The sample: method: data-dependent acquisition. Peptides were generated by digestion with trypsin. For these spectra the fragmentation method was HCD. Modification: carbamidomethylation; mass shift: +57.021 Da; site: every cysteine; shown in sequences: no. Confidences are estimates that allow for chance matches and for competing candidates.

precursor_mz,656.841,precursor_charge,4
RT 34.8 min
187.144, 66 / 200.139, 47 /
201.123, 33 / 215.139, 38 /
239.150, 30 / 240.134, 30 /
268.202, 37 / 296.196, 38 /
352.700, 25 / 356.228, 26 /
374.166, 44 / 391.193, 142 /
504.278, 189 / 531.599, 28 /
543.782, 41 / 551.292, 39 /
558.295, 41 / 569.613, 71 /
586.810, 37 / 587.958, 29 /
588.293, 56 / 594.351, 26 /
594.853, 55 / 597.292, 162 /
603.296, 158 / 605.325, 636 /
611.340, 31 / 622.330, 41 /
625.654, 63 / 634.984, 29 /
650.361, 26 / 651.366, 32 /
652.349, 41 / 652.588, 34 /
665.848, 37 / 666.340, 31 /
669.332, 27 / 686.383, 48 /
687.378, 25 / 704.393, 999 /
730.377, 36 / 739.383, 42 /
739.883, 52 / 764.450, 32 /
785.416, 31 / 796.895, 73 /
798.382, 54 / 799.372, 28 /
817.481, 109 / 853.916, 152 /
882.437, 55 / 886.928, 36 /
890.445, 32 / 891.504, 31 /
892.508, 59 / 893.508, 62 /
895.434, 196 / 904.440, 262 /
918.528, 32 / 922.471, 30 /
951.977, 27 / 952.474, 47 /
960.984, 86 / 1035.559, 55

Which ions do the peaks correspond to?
[(391.193, "y3 +TDR"), (504.278, "y4 +I"), (605.325, "y5 +T"), (704.393, "y6 +V"), (352.700, "y6²⁺"), (817.481, "y7 +I"), (918.528, "y8 +T"), (356.228, "b3 +KQV"), (785.416, "b8"), (922.471, "b9 +H"), (1035.559, "b10 +I"), (586.810, "b11²⁺ +H"), (622.330, "b12²⁺ +A"), (665.848, "b13²⁺ +S"), (739.383, "b14²⁺ +F"), (796.895, "b15²⁺ +N[Deamidated]"), (531.599, "b15³⁺"), (853.916, "b16²⁺ +N"), (569.613, "b16³⁺"), (904.440, "b17²⁺ +T"), (603.296, "b17³⁺"), (960.984, "b18²⁺ +I"), (374.166, "y3-NH3"), (686.383, "y6-H2O"), (239.150, "b2-H2O"), (240.134, "b2-NH3"), (730.377, "b14-H2O²⁺"), (895.434, "b17-H2O²⁺"), (951.977, "b18-H2O²⁺"), (952.474, "b18-NH3²⁺"), (652.588, "parent-NH3⁴⁺"), (187.144, "int TI-CO"), (201.123, "int VT"), (215.139, "int TI"), (739.883, "b14²⁺ iso1")]

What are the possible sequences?
KQVSDGVAHIHASFN[Deamidated]NTIVTITDR - fairly confident, 85% / KQVSDGVAHIHASFNN[Deamidated]TIVTITDR - doubtful, 10%

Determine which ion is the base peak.
The ion y6 accounts for m/z 704.393: the last 6 residues (VTITDR), charge 1+.

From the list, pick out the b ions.
b3, b8, b9, b10, b11, b12, b13, b14, b15, b16, b17 and b18.

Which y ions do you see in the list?
y3, y4, y5, y6, y7 and y8.